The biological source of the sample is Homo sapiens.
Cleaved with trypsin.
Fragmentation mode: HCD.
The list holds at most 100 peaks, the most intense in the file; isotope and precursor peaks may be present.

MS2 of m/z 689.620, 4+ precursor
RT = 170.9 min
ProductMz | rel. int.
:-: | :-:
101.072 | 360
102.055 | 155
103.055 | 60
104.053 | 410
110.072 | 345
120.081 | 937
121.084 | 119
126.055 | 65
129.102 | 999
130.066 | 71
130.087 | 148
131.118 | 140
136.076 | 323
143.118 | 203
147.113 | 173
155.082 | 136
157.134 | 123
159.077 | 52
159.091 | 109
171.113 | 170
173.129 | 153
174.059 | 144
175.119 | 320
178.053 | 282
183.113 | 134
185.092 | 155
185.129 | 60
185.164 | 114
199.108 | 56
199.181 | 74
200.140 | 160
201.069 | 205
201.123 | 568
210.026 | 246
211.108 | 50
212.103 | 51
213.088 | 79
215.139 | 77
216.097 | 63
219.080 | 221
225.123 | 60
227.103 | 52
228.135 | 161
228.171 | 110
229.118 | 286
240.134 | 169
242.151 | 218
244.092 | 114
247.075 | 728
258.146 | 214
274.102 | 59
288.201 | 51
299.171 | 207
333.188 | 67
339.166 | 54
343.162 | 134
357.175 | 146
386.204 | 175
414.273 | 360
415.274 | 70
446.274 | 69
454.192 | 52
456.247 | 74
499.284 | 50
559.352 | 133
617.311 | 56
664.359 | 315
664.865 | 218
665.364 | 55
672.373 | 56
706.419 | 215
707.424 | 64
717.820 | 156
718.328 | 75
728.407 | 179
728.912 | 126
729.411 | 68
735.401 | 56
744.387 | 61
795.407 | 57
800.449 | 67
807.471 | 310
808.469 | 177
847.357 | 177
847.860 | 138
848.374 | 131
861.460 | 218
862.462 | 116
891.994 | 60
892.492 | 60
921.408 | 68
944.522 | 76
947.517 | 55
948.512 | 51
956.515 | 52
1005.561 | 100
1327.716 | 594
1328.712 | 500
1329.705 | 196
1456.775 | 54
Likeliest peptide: MDISGLQVQDIVKPNTAHTFIITGR picked at isotope +1 (prob. 80%)
Precursor neutral mass: 2754.451 Da (M+1 peak)
Annotation: 101.072: imm. Q; 104.053: imm. M; 110.072: imm. H; 120.081: imm. F; 121.084: imm. F isotope; 175.119: y1; 219.080: a2; 240.134: int(ISG-H2O); 247.075: b2; 258.146: int(ISG); 299.171: int(GLQ); 333.188: y3; 343.162: int(VQD); 357.175: int(QDI); 386.204: int(SGLQ); 446.274: y4; 456.247: int(VQDI); 499.284: y9-H2O²⁺; 559.352: y5; 664.359: y12²⁺; 664.865: y12²⁺ isotope; 665.364: y12²⁺ 2nd isotope; 706.419: y6; 707.424: y6 isotope; 728.407: y13²⁺; 728.912: y13²⁺ isotope; 729.411: y13²⁺ 2nd isotope; 807.471: y7; 808.469: y7 isotope; 891.994: y16²⁺; 892.492: y16²⁺ isotope; 944.522: y8; 947.517: y17-NH3²⁺; 1005.561: y18²⁺; 1327.716: y12; 1328.712: y12 isotope; 1329.705: y12 2nd isotope